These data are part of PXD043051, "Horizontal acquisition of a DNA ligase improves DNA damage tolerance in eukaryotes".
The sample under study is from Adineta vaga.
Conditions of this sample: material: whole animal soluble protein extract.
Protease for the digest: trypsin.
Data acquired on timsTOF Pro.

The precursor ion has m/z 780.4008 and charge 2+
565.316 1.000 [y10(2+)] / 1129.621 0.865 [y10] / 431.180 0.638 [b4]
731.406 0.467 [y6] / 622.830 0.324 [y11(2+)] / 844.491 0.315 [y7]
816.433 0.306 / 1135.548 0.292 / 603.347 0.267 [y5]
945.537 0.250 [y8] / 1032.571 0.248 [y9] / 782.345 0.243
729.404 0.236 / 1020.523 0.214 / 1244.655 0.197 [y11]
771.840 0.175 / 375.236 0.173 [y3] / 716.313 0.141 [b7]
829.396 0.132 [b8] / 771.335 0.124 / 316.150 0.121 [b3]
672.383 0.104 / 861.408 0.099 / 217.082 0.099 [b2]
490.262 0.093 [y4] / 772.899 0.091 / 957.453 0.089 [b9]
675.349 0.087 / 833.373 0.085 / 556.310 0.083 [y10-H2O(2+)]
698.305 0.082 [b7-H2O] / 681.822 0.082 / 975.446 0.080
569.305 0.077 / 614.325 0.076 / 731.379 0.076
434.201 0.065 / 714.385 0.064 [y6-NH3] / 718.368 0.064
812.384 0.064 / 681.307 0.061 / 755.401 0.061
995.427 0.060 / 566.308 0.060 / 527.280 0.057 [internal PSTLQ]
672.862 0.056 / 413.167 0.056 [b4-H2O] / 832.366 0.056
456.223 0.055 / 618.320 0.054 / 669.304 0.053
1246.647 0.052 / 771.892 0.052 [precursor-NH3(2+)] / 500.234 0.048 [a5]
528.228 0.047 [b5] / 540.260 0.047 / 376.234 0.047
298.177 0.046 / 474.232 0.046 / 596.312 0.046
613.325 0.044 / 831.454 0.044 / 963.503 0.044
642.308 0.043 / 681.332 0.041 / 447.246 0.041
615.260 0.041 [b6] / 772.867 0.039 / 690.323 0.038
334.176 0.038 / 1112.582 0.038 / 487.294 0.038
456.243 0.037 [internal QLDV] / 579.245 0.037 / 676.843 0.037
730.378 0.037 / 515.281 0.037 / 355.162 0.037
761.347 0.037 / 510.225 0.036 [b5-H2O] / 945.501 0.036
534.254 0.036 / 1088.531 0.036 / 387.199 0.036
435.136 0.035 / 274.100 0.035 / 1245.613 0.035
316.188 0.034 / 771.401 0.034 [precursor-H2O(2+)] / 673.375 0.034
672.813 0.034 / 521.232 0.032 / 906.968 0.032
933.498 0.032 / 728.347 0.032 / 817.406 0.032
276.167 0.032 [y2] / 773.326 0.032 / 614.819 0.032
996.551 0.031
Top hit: TDVDPSTLQLDVTR
Confidence: confident, 99%
Other possibilities: n/a
Mods: none
Molecular formula: C65H110N18O26
Matched intensity: 56%
Neutral mass: 1558.787 Da
Order not shown by the fragments: T1-D2, T13-R14
Apparently also in the isolation window: QYC(cam)LYYEMAYR, 2+, precursor 780.34. Ions: y4 540.26; y5 669.30; y6 832.37; y7 995.43